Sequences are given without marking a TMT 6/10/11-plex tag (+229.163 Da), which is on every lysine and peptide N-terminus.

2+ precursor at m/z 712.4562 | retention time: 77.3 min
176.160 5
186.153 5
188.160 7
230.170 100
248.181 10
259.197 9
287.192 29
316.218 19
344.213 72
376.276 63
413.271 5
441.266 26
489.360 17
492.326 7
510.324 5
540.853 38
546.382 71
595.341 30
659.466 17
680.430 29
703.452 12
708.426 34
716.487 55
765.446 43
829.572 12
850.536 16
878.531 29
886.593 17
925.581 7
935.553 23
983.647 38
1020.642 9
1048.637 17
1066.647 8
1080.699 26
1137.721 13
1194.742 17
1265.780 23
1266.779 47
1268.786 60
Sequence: GGPPGLGIGLK
Confidence: 0.99
Other contenders: none in contention
Error: +1.0 ppm
Cleavages seen: 10 of 10
Source protein: Prohibitin (Phb2, A8DYI6)
Species: Drosophila melanogaster
Measured neutral mass: 1422.898 Da
Residues whose order the peaks leave open: none
Fragment ions: [(230.170, "tag ion"), (259.197, "a1"), (287.192, "b1"), (316.218, "a2"), (344.213, "b2"), (376.276, "y1"), (413.271, "a3"), (441.266, "b3"), (489.360, "y2"), (492.326, "y8^2+"), (540.853, "y9^2+"), (546.382, "y3"), (595.341, "b5"), (659.466, "y4"), (680.430, "a6"), (703.452, "precursor-18^2+"), (708.426, "b6"), (716.487, "y5"), (765.446, "b7"), (829.572, "y6"), (850.536, "a8"), (878.531, "b8"), (886.593, "y7"), (935.553, "b9"), (983.647, "y8"), (1020.642, "a10"), (1048.637, "b10"), (1080.699, "y9"), (1137.721, "y10")]

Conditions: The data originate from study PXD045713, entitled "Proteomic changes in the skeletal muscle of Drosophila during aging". Organism: Drosophila melanogaster. Experimental condition: run type: fraction series; strain: w1118; material: thorax (skeletal muscle), male; mixed conditions: age 1 week and 8 weeks; fraction: 6. Digestion: trypsin. Acquisition: HCD on Orbitrap Fusion.